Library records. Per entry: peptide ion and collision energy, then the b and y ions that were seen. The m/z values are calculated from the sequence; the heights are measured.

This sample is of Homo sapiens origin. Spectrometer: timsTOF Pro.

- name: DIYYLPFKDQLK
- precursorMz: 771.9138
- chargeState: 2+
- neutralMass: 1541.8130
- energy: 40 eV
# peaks
229.118 | 0.15 <b2>
260.197 | 0.12 <y2>
388.255 | 0.06 <y3>
392.182 | 1.00 <b3>
503.282 | 0.25 <y4>
555.245 | 0.39 <b4>
631.377 | 0.22 <y5>
668.329 | 0.10 <b5>
765.382 | 0.16 <b6>
778.446 | 0.11 <y6>
875.499 | 0.47 <y7>
988.583 | 0.24 <y8>
1151.646 | 0.02 <y9>
1155.572 | 0.10 <b9>
1283.631 | 0.06 <b10>
1314.709 | 0.12 <y10>
//

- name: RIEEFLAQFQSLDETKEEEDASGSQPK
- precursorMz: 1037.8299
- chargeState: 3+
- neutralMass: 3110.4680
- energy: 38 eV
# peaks
244.166 | 0.51 <y2>
399.235 | 0.60 <b3>
603.310 | 0.47 <y6>
631.830 | 0.81 <b10²⁺>
652.802 | 0.89 <y12²⁺>
674.347 | 0.56 <y7>
703.326 | 0.78 <y13²⁺>
788.430 | 0.82 <b6>
789.374 | 0.59 <y8>
859.467 | 0.40 <b7>
881.903 | 0.39 <y16²⁺>
987.526 | 0.15 <b8>
1047.459 | 0.58 <y10>
1062.982 | 0.48 <y19²⁺>
1097.537 | 1.00 <b18²⁺>
1162.058 | 0.58 <b19²⁺>
1219.572 | 0.77 <b20²⁺>
1298.606 | 0.60 <b22²⁺>
1304.596 | 0.65 <y12>
1462.769 | 0.23 <b12>
//

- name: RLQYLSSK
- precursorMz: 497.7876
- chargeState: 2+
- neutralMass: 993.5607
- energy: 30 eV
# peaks
234.145 | 0.90 <y2>
270.192 | 0.29 <b2>
321.177 | 0.48 <y3>
398.251 | 0.64 <b3>
434.261 | 0.38 <y4>
561.314 | 1.00 <b4>
597.324 | 0.05 <y5>
674.398 | 0.90 <b5>
725.383 | 0.16 <y6>
761.430 | 0.54 <b6>
838.467 | 0.20 <y7>
848.462 | 0.36 <b7>
//

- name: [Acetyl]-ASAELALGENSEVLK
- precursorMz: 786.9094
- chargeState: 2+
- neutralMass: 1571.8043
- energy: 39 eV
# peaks
260.197 | 0.09 <y2>
272.124 | 0.54 <b3>
359.265 | 0.68 <y3>
401.167 | 1.00 <b4>
488.308 | 0.18 <y4>
514.251 | 0.89 <b5>
575.340 | 0.50 <y5>
585.288 | 0.81 <b6>
689.383 | 0.37 <y6>
698.372 | 0.43 <b7>
818.425 | 0.23 <y7>
875.447 | 0.46 <y8>
988.531 | 0.47 <y9>
1059.568 | 0.09 <y10>
1172.652 | 0.37 <y11>
1372.732 | 0.44 <y13>
//

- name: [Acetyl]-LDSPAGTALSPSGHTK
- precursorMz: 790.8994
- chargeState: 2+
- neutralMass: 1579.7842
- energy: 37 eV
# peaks
248.160 | 0.54 <y2>
271.129 | 0.58 <b2>
358.161 | 1.00 <b3>
385.219 | 0.59 <y3>
442.241 | 0.45 <y4>
526.251 | 0.60 <b5>
529.273 | 0.66 <y5>
583.272 | 0.41 <b6>
626.326 | 0.66 <y6>
684.320 | 0.61 <b7>
713.358 | 0.83 <y7>
755.357 | 0.46 <b8>
826.442 | 0.83 <y8>
868.441 | 0.12 <b9>
897.479 | 0.40 <y9>
998.527 | 0.38 <y10>
1055.548 | 0.42 <y11>
1126.585 | 0.08 <y12>
1223.638 | 0.40 <y13>
//

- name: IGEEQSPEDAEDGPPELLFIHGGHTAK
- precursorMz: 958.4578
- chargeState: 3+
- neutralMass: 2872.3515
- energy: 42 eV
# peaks
319.198 | 0.63 <y3>
354.183 | 0.82 <y7²⁺>
410.725 | 0.66 <y8²⁺>
429.198 | 0.88 <b4>
456.257 | 0.62 <y4>
513.278 | 0.54 <y5>
540.801 | 0.54 <y10²⁺>
557.257 | 0.54 <b5>
570.299 | 0.29 <y6>
597.343 | 0.73 <y11²⁺>
644.289 | 0.21 <b6>
707.358 | 0.46 <y7>
741.341 | 0.51 <b7>
758.917 | 0.63 <y14²⁺>
787.428 | 1.00 <y15²⁺>
820.442 | 0.46 <y8>
870.384 | 0.48 <b8>
909.463 | 0.72 <y17²⁺>
944.981 | 0.53 <y18²⁺>
967.511 | 0.33 <y9>
985.411 | 0.37 <b9>
1002.495 | 0.21 <y19²⁺>
1056.448 | 0.37 <b10>
1067.016 | 0.24 <y20²⁺>
1080.595 | 0.21 <y10>
1115.542 | 0.58 <y21²⁺>
1152.537 | 0.21 <b21²⁺>
1159.058 | 0.46 <y22²⁺>
1209.558 | 0.24 <b23²⁺>
1223.088 | 0.53 <y23²⁺>
1419.774 | 0.10 <y13>
1516.827 | 0.52 <y14>
//

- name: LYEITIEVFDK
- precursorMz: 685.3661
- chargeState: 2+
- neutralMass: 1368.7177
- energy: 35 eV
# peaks
277.155 | 0.64 <b2>
406.197 | 0.60 <b3>
409.208 | 0.36 <y3>
508.277 | 0.73 <y4>
637.319 | 0.71 <y5>
750.403 | 1.00 <y6>
851.451 | 0.54 <y7>
862.456 | 0.62 <b7>
964.535 | 0.53 <y8>
1093.578 | 0.50 <y9>
1256.641 | 0.14 <y10>
//

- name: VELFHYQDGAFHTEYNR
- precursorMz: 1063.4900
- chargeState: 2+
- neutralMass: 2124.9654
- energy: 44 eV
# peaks
229.118 | 0.86 <b2>
342.202 | 0.43 <b3>
489.271 | 0.53 <b4>
581.268 | 0.30 <y4>
626.330 | 1.00 <b5>
682.315 | 0.57 <y5>
789.393 | 0.10 <b6>
819.374 | 0.61 <y6>
917.452 | 0.39 <b7>
966.443 | 0.26 <y7>
1032.479 | 0.22 <b8>
1037.480 | 0.39 <y8>
1094.501 | 0.32 <y9>
1160.537 | 0.53 <b10>
1209.528 | 0.11 <y10>
//

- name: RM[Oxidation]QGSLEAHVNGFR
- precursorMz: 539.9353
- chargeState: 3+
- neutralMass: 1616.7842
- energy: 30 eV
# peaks
365.193 | 0.27 <y6²⁺>
379.209 | 0.08 <y3>
400.712 | 0.22 <y7²⁺>
432.202 | 0.08 <b3>
465.233 | 0.19 <y8²⁺>
489.224 | 0.10 <b4>
493.252 | 1.00 <y4>
513.743 | 0.19 <b9²⁺>
521.775 | 0.11 <y9²⁺>
563.277 | 0.01 <b10²⁺>
565.291 | 0.08 <y10²⁺>
576.256 | 0.12 <b5>
592.320 | 0.69 <y5>
593.802 | 0.08 <y11²⁺>
648.809 | 0.08 <b12²⁺>
657.831 | 0.11 <y12²⁺>
689.340 | 0.14 <b6>
722.344 | 0.07 <b13²⁺>
729.379 | 0.30 <y6>
731.349 | 0.09 <y13²⁺>
800.416 | 0.10 <y7>
818.383 | 0.16 <b7>
889.420 | 0.15 <b8>
929.459 | 0.06 <y8>
1026.479 | 0.09 <b9>
1186.596 | 0.13 <y11>
//

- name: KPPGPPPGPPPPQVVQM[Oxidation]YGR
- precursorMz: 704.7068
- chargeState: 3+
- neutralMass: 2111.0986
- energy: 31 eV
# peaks
226.155 | 0.40 <b2>
287.671 | 0.51 <b6²⁺>
323.208 | 0.40 <b3>
364.708 | 0.59 <b8²⁺>
385.187 | 0.71 <y6²⁺>
395.204 | 0.15 <y3>
413.235 | 0.55 <b9²⁺>
461.761 | 0.65 <b10²⁺>
477.282 | 0.29 <b5>
510.287 | 1.00 <b11²⁺>
542.239 | 0.37 <y4>
558.814 | 0.39 <b12²⁺>
574.335 | 0.06 <b6>
595.803 | 0.45 <y10²⁺>
622.843 | 0.66 <b13²⁺>
644.329 | 0.45 <y11²⁺>
670.298 | 0.30 <y5>
671.388 | 0.15 <b7>
672.377 | 0.42 <b14²⁺>
692.856 | 0.45 <y12²⁺>
721.911 | 0.35 <b15²⁺>
728.409 | 0.67 <b8>
769.366 | 0.27 <y6>
785.941 | 0.19 <b16²⁺>
825.462 | 0.17 <b9>
866.946 | 0.31 <y16²⁺>
868.435 | 0.29 <y7>
922.515 | 0.32 <b10>
943.983 | 0.35 <y18²⁺>
996.493 | 0.16 <y8>
1093.546 | 0.34 <y9>
1190.599 | 0.24 <y10>
1244.679 | 0.33 <b13>
1287.651 | 0.20 <y11>
//

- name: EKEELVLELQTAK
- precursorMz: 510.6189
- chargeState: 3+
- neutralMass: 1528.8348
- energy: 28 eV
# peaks
319.198 | 1.00 <y3>
447.256 | 0.80 <y4>
516.230 | 0.40 <b4>
560.340 | 0.80 <y5>
629.314 | 0.85 <b5>
689.383 | 0.86 <y6>
728.383 | 0.17 <b6>
802.467 | 0.80 <y7>
841.467 | 0.45 <b7>
970.509 | 0.17 <b8>
//